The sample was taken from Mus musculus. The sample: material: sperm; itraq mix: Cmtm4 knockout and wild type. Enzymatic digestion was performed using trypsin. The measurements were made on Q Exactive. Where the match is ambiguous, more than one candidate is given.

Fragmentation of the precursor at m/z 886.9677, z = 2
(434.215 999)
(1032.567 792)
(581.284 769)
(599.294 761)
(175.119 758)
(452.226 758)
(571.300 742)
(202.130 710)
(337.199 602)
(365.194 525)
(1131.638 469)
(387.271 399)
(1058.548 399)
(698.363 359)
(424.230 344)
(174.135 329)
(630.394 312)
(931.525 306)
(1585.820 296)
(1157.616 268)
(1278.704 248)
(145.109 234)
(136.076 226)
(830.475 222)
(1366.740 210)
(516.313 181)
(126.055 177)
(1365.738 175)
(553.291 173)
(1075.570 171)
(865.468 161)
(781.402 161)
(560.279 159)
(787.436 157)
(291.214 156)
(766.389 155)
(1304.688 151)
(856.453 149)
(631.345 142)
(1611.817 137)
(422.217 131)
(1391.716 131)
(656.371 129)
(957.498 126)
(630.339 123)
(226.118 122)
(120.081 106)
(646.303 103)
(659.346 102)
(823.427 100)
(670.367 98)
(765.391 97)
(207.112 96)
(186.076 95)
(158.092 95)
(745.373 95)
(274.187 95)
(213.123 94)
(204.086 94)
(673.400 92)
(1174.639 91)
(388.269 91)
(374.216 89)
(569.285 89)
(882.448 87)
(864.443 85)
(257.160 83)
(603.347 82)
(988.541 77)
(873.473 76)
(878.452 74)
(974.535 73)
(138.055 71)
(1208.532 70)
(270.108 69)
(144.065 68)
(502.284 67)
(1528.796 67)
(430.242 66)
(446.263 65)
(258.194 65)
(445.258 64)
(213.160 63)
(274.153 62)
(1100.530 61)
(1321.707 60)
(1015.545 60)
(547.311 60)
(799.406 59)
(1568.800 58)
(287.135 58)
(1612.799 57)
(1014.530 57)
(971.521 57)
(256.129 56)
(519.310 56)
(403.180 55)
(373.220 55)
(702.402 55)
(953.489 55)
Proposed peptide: [iTRAQ4plex]-GYSFVTTAER[Deamidated]EIVR
How sure: 0.90
Lower-ranked matches: nothing close
PTMs: an iTRAQ 4-plex tag on the N-terminus and citrullination on R10; Elemental formula: C76[13C]3H125N20[15N]O25; Calculated monoisotopic mass: 1771.9226 Da; Error: -1.0 ppm; Intensity explained: 61%; Bonds covered: 12 of 13; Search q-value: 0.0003; Measured neutral mass: 1771.921 Da; Stretches of unproven order: A8-E9
Matched peaks: 175.119 y1; 274.187 y2; 387.271 y3; 516.313 y4; 673.400 y5; 873.473 y7; 974.535 y8; 1075.570 y9; 1174.639 y10; 1321.707 y11; 202.130 b1; 365.194 b2; 452.226 b3; 599.294 b4; 698.363 b5; 799.406 b6; 1100.530 b9; 158.092 y1-NH3; 257.160 y2-NH3; 656.371 y5-NH3; 856.453 y7-NH3; 957.498 y8-NH3; 1058.548 y9-NH3; 1157.616 y10-NH3; 1304.688 y11-NH3; 1391.716 y12-NH3; 434.215 b3-H2O; 581.284 b4-H2O; 781.402 b6-H2O; 882.448 b7-H2O; 953.489 b8-H2O; 174.135 a1; 337.199 a2; 424.230 a3; 571.300 a4; 670.367 a5; 878.452 p-NH3^2; 213.160 internal IV; 287.135 internal ER[Deamidated]; 403.180 internal TTAE; 120.081 imm. F; 136.076 imm. Y; 145.109 cleaved tag